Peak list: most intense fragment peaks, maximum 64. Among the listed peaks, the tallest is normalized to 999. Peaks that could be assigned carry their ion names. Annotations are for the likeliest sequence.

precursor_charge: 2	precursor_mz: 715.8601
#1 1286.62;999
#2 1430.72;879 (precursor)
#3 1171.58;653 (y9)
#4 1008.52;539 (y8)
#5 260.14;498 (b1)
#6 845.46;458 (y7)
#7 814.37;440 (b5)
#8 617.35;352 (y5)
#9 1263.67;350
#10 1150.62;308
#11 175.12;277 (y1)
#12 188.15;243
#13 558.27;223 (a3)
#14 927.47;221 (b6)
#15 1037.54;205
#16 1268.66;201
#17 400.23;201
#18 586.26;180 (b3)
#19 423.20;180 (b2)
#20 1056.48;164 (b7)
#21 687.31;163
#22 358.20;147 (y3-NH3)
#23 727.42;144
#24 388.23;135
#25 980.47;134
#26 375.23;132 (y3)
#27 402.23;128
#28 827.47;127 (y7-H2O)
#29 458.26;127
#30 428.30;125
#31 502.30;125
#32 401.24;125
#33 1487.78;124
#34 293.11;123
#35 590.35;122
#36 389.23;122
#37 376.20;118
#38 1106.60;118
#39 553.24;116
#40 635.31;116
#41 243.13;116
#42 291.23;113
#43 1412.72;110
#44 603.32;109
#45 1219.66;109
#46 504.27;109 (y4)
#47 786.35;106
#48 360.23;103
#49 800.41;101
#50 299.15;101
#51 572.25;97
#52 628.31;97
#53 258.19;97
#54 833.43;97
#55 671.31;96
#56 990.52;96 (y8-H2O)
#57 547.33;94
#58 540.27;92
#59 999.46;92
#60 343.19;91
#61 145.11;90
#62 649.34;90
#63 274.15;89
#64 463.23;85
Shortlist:
1. [iTRAQ4plex]-DYYEVLEISR [99%]
Formula: C62[13C]3H99N14[15N]O21
Calculated mass: 1429.7211 Da
Precursor mass error: -10.8 ppm
Cleavages seen: 7 of 9
Protein match: Chaperone protein DnaJ (dnaJ, B5ENA2)
Protein positions: 5-14
Observed mass: 1429.706 Da
Order not fixed by the main ion series: E4-V5, I8-S9

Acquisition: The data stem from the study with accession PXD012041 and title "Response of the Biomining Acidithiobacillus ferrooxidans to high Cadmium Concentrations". Sample source (organism): Acidithiobacillus ferrooxidans ATCC 53993. Sample details: strain: ATCC 53993; material: cells; itraq mix: control (114), adapted to 100 mM CdSO4 (115), 60 min shock in 75 mM CdSO4 (116). Proteins were proteolysed with trypsin. Note that the instrument was TripleTOF 5600.